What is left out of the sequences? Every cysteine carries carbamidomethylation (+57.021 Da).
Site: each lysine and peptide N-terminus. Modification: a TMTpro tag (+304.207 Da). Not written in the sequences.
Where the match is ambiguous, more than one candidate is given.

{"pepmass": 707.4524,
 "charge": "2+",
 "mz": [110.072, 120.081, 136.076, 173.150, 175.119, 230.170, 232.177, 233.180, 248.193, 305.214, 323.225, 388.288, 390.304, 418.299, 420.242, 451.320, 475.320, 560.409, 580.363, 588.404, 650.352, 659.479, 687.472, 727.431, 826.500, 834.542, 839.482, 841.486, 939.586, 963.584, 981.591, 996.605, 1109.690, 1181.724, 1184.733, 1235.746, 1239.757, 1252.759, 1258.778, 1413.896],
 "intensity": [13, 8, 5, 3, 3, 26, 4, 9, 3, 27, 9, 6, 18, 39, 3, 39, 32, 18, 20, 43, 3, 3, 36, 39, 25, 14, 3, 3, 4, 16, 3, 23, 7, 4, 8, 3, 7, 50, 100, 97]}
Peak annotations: y1+ at 451.320 | y2+ at 580.363 | y3+ at 727.431 | y4+ at 826.500 | y5+ at 939.586 | y6+ at 996.605 | b1+ at 418.299 | b2+ at 475.320 | b3+ at 588.404 | b4+ at 687.472 | b5+ at 834.542 | b6+ at 963.584 | a1+ at 390.304 | a3+ at 560.409 | a4+ at 659.479 | prec+ at 1413.896 | imm(F) at 120.081 | whole tag at 305.214
Proposed sequence: LGIVFEK (prob. 99%)
Molecular formula: C55[13C]14H114N10[15N]4O16; Explained intensity: 65%; Bond coverage: 6 of 6; Protein: phosphatidylinositol-3,4,5-trisphosphate 5-phosphatase (INPPL1, A0A9F5IS03); Residues: 327-333; Species: Python bivittatus; Order not shown by the fragments: none

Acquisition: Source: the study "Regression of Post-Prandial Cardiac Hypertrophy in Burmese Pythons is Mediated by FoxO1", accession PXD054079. Sample from Python bivittatus. Conditions of this sample: material: heart ventricle tissue; mixed: pooled feeding timepoints (TMT multiplex). The protein sample was treated with trypsin for digestion. Data acquired on Q Exactive HF-X. Note that fragments of known charge are reported as if singly charged.